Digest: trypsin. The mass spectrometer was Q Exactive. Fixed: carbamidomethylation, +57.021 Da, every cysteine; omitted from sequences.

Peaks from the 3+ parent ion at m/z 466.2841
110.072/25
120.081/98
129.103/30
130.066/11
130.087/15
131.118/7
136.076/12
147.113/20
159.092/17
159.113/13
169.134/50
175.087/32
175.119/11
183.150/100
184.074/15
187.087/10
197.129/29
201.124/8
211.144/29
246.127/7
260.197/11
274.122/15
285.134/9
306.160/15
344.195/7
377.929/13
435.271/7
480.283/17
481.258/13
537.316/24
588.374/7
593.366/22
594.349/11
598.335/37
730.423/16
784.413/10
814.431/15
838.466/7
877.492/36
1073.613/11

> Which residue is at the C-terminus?
K (lysine).

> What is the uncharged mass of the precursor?
A neutral mass of 1395.830 Da follows from (m/z − 1.00728) × 3.

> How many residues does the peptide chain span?
Peptide length = 12 residues.

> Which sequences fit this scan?
LPLPVFHIGYLK
Estimated confidence: almost certain

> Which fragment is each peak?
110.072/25 Imm-H
120.081/98 Imm-F
129.103/30 y_1-H2O
130.066/11 unassigned
130.087/15 y_1-NH3
131.118/7 unassigned
136.076/12 Imm-Y
147.113/20 y_1
159.092/17 unassigned
159.113/13 unassigned
169.134/50 int. PV-CO
175.087/32 unassigned
175.119/11 unassigned
183.150/100 a_2
184.074/15 unassigned
187.087/10 unassigned
197.129/29 int. PV
201.124/8 unassigned
211.144/29 b_2
246.127/7 unassigned
260.197/11 y_2
274.122/15 unassigned
285.134/9 int. FH
306.160/15 unassigned
344.195/7 int. PVF
377.929/13 unassigned
435.271/7 unassigned
480.283/17 y_4
481.258/13 int. PVFH
537.316/24 y_9++
588.374/7 unassigned
593.366/22 y_5
594.349/11 unassigned
598.335/37 unassigned
730.423/16 y_6
784.413/10 unassigned
814.431/15 unassigned
838.466/7 unassigned
877.492/36 y_7
1073.613/11 y_9

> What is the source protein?
DNA-directed RNA polymerase subunit (NCU03986, Q7RXJ6), residues 94 to 105.

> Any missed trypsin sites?
None were missed.

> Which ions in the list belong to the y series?
y1, y2, y4, y5, y6, y7 and y9.

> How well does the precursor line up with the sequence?
The theoretical m/z is 466.2832, which gives an error of +1.9 ppm.